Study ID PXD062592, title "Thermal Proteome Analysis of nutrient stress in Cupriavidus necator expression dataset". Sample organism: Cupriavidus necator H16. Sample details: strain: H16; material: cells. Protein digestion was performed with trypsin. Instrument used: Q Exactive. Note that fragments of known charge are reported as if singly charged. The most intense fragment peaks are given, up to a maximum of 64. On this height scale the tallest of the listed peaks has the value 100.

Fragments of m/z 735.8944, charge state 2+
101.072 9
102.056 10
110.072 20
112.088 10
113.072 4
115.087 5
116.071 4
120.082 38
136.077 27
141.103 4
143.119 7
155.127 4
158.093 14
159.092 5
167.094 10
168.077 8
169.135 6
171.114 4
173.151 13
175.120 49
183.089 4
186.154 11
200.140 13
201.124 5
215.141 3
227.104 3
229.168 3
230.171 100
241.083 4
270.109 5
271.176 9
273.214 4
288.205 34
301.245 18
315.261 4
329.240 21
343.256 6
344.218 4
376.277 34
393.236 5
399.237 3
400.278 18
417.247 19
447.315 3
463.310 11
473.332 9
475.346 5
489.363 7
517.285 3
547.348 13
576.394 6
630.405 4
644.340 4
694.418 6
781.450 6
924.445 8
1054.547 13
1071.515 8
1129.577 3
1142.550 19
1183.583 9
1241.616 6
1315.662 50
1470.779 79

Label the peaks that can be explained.
102.056 -> immonium E, 112.088 -> immonium R-NH3, 120.082 -> immonium F, 158.093 -> y1-NH3, 175.120 -> y1, 230.171 -> tag ion, 271.176 -> y2-NH3, 288.205 -> y2, 301.245 -> a1, 329.240 -> b1, 399.237 -> y3-H2O, 400.278 -> b2, 417.247 -> y3, 547.348 -> b3, 694.418 -> b4, 781.450 -> b5, 924.445 -> y8, 1054.547 -> b8, 1071.515 -> y9, 1142.550 -> y10, 1183.583 -> b9, 1470.779 -> precursor

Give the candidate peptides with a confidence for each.
(+229.16)-VAFFSTGDELR (prob. 99%)

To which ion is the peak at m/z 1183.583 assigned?
The ion observed at m/z 1183.583 is b9. It represents the first 9 residues (VAFFSTGDE), charge 1+.

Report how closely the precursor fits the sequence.
Referenced to the computed m/z of 735.8931, the error is +1.7 ppm.